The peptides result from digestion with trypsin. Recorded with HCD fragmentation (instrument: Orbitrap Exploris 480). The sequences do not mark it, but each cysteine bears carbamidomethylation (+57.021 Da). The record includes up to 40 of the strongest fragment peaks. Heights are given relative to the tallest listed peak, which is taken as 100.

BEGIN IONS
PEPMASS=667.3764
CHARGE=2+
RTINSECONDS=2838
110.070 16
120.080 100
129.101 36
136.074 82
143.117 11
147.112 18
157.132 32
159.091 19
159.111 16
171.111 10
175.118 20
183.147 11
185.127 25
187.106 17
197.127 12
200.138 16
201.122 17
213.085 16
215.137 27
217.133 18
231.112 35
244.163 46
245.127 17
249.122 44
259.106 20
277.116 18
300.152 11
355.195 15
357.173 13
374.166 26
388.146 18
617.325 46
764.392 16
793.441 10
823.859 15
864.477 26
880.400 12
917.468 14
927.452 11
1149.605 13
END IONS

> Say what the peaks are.
147.112 y1 +K | 793.441 y7 | 864.477 y8 +A | 1149.605 y11 +DGI | 185.127 b2 +IA | 300.152 b3 +D | 357.173 b4 +G | 129.101 y1-H2O | 157.132 a2 | 136.074 immonium Y

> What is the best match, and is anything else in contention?
IADGIAYVEAAIK (0.90)